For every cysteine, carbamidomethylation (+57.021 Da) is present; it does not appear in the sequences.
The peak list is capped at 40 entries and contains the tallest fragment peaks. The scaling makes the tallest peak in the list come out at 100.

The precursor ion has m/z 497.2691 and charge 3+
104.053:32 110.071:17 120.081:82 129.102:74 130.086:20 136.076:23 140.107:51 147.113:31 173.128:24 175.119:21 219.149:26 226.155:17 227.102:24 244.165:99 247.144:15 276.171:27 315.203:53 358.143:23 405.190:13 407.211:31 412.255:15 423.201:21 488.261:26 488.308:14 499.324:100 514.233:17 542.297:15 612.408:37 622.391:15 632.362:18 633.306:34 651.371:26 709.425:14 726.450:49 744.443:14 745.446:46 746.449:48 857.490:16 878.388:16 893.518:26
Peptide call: FKMPEMNIK(prop)APK (confidence 90%)
PTMs: propionylation on K9 | Calculated monoisotopic mass: 1488.7833 Da | Precursor error: +1.5 ppm | Share of listed intensity explained: 64% | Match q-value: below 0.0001 | Protein match: Neuroblast differentiation-associated protein AHNAK (AHNAK, Q09666) | Protein's organism: Homo sapiens | Measured neutral mass: 1488.785 Da | Order taken from the database: F1-K2, P4-E5
Annotation: {"y1": 147.113, "y2": 244.165, "y3": 315.203, "y4": 499.324, "y5": 612.408, "y6": 726.450, "y7": 857.490, "y9(2+)": 542.297, "b2": 276.171, "b3": 407.211, "b5": 633.306, "b7": 878.388, "y1-H2O": 129.102, "y1-NH3": 130.086, "y2-H2O": 226.155, "y6-NH3": 709.425, "internal-PE": 227.102, "internal-MPE": 358.143, "internal-NIK(prop)": 412.255, "M immonium": 104.053, "F immonium": 120.081}

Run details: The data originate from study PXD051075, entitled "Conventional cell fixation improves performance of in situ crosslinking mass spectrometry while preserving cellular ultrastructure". Species in the dataset: Escherichia coli and Homo sapiens. Sample conditions: strain: A549; material: cells; treatment: 4% formaldehyde fixation; dose: 1 mM labeling reagent; time: 30 min labeling; medium: Ham's F-12K with 10% FBS. Proteolysis: trypsin. Which instrument and fragmentation? Orbitrap Eclipse and HCD.